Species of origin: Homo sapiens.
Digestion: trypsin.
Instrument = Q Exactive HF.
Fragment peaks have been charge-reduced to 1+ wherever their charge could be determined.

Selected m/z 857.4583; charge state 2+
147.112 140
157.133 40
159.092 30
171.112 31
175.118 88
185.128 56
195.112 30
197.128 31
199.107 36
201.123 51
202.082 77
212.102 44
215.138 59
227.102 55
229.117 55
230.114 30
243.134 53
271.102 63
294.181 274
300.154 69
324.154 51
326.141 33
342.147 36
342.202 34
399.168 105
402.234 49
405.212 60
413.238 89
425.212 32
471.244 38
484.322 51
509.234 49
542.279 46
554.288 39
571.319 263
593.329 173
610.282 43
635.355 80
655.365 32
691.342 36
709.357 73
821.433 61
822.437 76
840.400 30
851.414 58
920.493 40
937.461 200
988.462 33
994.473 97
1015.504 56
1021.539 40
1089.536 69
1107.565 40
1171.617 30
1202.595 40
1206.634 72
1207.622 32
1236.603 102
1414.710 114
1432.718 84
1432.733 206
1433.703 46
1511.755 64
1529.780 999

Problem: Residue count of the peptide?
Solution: The peptide is 16 residues long.

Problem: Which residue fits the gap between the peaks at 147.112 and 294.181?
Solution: With a residue mass of 147.068, phenylalanine (F) matches the gap of 147.069.

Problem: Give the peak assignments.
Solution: 147.112 (y1 +K), 294.181 (y2 +F), 593.329 (y5 +GLE), 821.433 (y7 +LD), 1206.634 (y11), 1432.733 (y13 +PE), 1529.780 (y14 +P), 185.128 (b2 +LA), 405.212 (y3-H2O), 1414.710 (y13-H2O), 1511.755 (y14-H2O), 157.133 (a2), 171.112 (internal GL), 195.112 (internal PP), 199.107 (internal PE-CO), 201.123 (internal TV), 212.102 (internal QT-H2O), 215.138 (internal LE-CO), 227.102 (internal PE), 229.117 (internal LD), 230.114 (internal QT), 243.134 (internal LE), 300.154 (internal GLE), 324.154 (internal PPE), 509.234 (internal PPEGQ), 610.282 (internal PPEGQT)

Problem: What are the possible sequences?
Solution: LAPPEGQTVLDGLEFK
P(correct): 99%

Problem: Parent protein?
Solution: Structural maintenance of chromosomes protein 2 (SMC2, O95347), residues 1056 to 1071.